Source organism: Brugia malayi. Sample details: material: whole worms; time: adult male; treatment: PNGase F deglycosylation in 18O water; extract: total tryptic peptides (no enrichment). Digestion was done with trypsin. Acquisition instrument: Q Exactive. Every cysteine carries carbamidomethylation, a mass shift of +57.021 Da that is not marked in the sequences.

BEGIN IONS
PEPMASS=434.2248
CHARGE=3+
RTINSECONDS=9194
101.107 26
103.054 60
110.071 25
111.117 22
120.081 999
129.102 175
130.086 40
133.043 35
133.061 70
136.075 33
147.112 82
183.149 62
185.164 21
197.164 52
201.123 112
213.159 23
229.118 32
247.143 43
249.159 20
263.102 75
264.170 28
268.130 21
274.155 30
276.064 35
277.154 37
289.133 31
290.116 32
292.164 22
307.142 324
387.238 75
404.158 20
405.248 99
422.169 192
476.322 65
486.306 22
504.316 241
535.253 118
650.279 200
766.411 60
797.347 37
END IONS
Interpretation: KYLVFDIDCK
Confidence: confident, 99%
Calculated monoisotopic mass: 1299.6533 Da; Precursor error: -0.6 ppm; Matched intensity: 92%; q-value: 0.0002; Protein match: Bm9329 (Bm9329, A0A4E9FH70); Protein positions: 168-177
Peak annotations: 101.107 a1, 120.081 imm. F, 129.102 y1-H2O, 130.086 y1-NH3, 133.043 imm. C(cam), 136.075 imm. Y, 147.112 y1, 185.164 int(LV-CO), 201.123 int(DI-CO), 213.159 int(LV), 229.118 int(DI), 247.143 int(VF), 249.159 int(YL-CO), 263.102 int(FD), 264.170 a2, 268.130 y4++, 274.155 b2-H2O, 276.064 int(DC), 277.154 int(YL), 289.133 y2-H2O, 290.116 y2-NH3, 292.164 b2, 307.142 y2, 387.238 b3-H2O, 404.158 y3-H2O, 405.248 b3, 422.169 y3, 476.322 a4, 486.306 b4-H2O, 504.316 b4, 535.253 y4, 650.279 y5, 766.411 b6, 797.347 y6